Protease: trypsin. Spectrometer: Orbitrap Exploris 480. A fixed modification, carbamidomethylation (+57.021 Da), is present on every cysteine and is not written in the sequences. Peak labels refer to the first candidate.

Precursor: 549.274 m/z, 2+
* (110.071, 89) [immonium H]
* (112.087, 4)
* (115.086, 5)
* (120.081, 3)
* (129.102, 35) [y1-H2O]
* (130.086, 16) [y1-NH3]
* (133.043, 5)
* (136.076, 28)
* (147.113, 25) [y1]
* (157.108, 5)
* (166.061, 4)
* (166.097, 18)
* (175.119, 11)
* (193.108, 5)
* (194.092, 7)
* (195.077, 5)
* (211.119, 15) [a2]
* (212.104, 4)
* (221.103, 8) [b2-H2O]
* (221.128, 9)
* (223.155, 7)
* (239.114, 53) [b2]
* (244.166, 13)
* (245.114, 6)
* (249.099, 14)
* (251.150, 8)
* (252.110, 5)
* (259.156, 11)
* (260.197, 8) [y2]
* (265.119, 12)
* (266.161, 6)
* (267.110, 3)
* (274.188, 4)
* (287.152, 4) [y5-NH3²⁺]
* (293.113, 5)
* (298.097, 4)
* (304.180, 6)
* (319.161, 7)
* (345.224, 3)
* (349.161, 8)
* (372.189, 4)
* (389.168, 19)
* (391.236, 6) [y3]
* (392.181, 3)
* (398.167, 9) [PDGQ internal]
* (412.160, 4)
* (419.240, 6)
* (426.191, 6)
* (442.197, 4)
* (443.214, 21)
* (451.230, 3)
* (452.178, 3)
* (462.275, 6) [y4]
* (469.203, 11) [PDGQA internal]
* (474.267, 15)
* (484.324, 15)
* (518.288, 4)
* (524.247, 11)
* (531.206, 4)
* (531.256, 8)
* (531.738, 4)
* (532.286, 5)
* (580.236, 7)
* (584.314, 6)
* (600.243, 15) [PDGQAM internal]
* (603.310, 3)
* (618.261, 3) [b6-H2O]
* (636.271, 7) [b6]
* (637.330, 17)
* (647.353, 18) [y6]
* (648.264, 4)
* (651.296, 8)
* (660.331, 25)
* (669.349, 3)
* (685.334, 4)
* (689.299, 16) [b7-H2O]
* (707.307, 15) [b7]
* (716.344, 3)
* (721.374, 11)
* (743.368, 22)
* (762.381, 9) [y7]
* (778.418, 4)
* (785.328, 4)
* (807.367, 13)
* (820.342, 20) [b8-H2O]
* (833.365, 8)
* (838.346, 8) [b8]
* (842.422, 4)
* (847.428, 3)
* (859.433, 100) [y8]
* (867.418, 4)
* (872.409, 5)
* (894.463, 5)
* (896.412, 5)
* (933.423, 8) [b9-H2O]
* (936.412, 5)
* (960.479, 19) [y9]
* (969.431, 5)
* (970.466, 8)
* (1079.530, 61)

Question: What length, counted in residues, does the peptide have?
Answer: Number of residues: 10.

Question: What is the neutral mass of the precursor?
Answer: From (m/z − 1.00728) × 2 we get 1096.533 Da.

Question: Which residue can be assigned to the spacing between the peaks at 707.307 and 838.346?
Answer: The interval measures 131.039 and matches methionine (M), residue mass 131.040.

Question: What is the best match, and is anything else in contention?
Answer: HTPDGQAMLK
Match confidence: confident, 99%
Probable second peptide in the scan: YEM(+15.99)GEGIER [z=2] - y1 175.12, b2 293.11, y4 474.27, y5 603.31, y6 660.33, y7 807.37, y8 936.41